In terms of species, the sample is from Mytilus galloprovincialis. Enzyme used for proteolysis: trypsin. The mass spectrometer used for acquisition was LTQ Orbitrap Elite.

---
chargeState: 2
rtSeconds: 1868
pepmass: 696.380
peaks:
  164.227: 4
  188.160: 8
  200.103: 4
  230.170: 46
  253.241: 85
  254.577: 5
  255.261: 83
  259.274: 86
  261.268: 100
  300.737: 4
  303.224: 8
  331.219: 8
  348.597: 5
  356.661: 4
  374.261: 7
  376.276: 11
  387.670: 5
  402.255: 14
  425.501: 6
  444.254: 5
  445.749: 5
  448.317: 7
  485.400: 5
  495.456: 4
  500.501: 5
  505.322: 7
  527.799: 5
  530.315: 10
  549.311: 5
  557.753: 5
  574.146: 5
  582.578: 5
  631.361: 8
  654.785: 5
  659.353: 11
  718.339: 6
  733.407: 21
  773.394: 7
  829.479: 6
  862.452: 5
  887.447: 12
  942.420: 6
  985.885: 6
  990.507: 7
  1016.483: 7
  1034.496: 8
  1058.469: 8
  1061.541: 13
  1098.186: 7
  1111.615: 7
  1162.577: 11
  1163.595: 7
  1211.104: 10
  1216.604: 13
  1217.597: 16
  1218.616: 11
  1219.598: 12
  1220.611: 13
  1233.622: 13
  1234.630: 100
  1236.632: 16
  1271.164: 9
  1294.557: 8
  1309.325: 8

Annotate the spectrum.
230.170 cleaved tag | 303.224 a1 | 331.219 b1 | 374.261 a2 | 376.276 y1 | 402.255 b2 | 505.322 y2 | 530.315 b3 | 631.361 a4 | 659.353 b4 | 733.407 y4 | 773.394 b5 | 862.452 y5 | 887.447 b6 | 990.507 y6 | 1016.483 b7 | 1061.541 y7

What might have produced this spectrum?
1. [TMT6plex]-TAQENNEK[TMT6plex] (0.99)

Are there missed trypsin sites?
No.

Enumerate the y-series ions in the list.
y1, y2, y4, y5, y6 and y7.